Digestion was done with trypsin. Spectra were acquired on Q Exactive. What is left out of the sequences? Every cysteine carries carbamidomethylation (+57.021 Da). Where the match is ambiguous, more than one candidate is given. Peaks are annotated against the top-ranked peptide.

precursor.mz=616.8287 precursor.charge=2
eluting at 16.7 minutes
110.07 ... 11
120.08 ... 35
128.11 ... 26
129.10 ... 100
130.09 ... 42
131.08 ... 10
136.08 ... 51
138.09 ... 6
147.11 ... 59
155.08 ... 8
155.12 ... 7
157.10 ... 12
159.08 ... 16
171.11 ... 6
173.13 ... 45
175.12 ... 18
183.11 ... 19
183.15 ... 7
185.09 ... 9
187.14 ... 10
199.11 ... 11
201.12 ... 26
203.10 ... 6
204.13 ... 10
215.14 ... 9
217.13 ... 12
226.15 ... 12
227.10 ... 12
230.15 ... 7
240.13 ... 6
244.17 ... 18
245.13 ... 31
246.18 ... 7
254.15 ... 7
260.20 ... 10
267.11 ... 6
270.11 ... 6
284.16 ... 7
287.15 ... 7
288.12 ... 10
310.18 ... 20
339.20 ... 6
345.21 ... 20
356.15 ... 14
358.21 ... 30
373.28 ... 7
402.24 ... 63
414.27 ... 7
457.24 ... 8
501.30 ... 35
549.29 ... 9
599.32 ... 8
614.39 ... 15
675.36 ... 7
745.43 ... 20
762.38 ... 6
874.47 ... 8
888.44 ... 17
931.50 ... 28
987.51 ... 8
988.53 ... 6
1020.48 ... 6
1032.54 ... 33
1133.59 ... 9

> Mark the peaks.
[(147.11, "y(1)+ +K"), (345.21, "y(3)+ +PT"), (402.24, "y(4)+ +G"), (501.30, "y(5)+ +V"), (614.39, "y(6)+ +I"), (745.43, "y(7)+ +M"), (874.47, "y(8)+ +E"), (931.50, "y(9)+ +G"), (1032.54, "y(10)+ +T"), (1133.59, "y(11)+ +T"), (201.12, "b(2)+ +VT"), (129.10, "y(1)-H2O+"), (130.09, "y(1)-NH3+"), (230.15, "y(2)-H2O+"), (457.24, "y(9)-H2O++"), (183.11, "b(2)-H2O+"), (284.16, "b(3)-H2O+"), (173.13, "a(2)+"), (131.08, "int(TG-CO)"), (155.08, "int(GP)"), (157.10, "int(VG)"), (159.08, "int(TG)"), (171.11, "int(PT-CO)"), (185.09, "int(TT-H2O)"), (199.11, "int(PT)"), (203.10, "int(TT)"), (254.15, "int(VGP)"), (270.11, "int(TGE-H2O)"), (288.12, "int(TGE)")]

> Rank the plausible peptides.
{"VTTGEMIVGPTK": "99%"}

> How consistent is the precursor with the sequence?
That is an error of -4.4 ppm, since the calculated m/z is 616.8314.

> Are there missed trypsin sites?
No site was missed.

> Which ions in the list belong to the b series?
b2.